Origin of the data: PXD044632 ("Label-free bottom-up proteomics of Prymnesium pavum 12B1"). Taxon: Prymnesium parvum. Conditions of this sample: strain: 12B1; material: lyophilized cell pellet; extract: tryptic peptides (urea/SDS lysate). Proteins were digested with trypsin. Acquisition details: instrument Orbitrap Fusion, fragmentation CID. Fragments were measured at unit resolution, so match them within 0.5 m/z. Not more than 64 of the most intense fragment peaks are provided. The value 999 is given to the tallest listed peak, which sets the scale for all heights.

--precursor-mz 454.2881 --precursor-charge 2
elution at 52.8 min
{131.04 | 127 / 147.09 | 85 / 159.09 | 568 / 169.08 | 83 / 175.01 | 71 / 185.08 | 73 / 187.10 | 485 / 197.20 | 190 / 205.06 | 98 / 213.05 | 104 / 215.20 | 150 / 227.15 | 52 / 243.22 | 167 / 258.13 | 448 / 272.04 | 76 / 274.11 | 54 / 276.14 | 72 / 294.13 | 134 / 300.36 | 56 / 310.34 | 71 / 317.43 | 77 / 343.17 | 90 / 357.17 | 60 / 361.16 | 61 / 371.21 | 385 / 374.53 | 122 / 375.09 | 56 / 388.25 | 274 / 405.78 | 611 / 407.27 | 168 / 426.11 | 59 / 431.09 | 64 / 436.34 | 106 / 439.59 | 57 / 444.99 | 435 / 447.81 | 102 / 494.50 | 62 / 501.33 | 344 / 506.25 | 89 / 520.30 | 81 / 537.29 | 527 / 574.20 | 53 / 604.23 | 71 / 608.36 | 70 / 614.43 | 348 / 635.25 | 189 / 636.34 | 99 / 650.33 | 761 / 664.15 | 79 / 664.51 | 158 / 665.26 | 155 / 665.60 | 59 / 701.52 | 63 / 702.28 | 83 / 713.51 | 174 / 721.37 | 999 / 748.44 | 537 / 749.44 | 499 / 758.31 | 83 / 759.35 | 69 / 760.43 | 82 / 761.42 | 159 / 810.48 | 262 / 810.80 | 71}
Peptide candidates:
1. PPVILAAAR (confidence 95%)
PTMs: none
Monoisotopic mass: 906.5651 Da
Backbone bonds with an ion: 6 of 8
Protein match: Acetyl-CoA C-acetyltransferase (AB1Y20_007830, A0AB34IS07)
Position in protein: 2-10
Taxon: Prymnesium parvum
Labelled peaks: y1 at 175.01, b3-H2O at 276.14, b3 at 294.13, y4 at 388.25, y8^2 at 405.78, b4 at 407.27, precursor-H2O^2 at 444.99, y5 at 501.33, b5 at 520.30, y6 at 614.43, y7 at 713.51, y8 at 810.48